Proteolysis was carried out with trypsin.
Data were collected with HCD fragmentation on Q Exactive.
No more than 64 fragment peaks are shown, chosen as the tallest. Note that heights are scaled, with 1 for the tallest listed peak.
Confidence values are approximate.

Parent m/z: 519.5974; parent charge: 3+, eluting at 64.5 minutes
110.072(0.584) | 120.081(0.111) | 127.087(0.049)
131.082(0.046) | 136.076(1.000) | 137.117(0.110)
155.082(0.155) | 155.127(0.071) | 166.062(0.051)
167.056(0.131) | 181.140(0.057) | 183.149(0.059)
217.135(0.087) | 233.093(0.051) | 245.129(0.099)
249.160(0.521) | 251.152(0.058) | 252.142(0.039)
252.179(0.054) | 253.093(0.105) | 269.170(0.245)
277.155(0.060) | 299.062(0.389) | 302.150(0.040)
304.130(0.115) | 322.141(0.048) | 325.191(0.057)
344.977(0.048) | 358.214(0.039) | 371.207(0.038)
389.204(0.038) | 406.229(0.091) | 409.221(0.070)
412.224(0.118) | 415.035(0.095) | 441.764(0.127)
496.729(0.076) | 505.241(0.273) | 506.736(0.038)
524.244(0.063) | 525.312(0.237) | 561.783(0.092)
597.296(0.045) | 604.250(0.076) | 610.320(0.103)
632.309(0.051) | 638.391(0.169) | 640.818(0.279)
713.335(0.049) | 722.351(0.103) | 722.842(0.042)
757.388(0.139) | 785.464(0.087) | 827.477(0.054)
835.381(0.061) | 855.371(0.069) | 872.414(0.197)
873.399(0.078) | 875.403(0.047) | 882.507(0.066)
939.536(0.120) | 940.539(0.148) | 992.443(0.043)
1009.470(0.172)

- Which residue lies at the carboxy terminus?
  Residue: lysine (K).

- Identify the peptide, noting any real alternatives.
  LYSAIHDFGFHNK(+8) 0.99

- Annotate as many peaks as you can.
  - y(1), 155.127
- y(2), 269.170
- y(3), 406.229
- y(5), 610.320
- y(6), 757.388
- y(7), 872.414
- y(8), 1009.470
- y(8)^2+, 505.241
- y(9)^2+, 561.783
- y(10)^2+, 597.296
- y(11)^2+, 640.818
- y(12)^2+, 722.351
- b(2), 277.155
- y(1)-H2O, 137.117
- y(2)-NH3, 252.142
- y(3)-NH3, 389.204
- y(8)-NH3, 992.443
- y(8)-NH3^2+, 496.729
- y(11)-NH3^2+, 632.309
- a(2), 249.160
- int(IH), 251.152
- int(HD), 253.093
- int(YSA-H2O), 304.130
- int(YSA), 322.141
- int(SAIH), 409.221
- imm H, 110.072
- imm F, 120.081
- imm Y, 136.076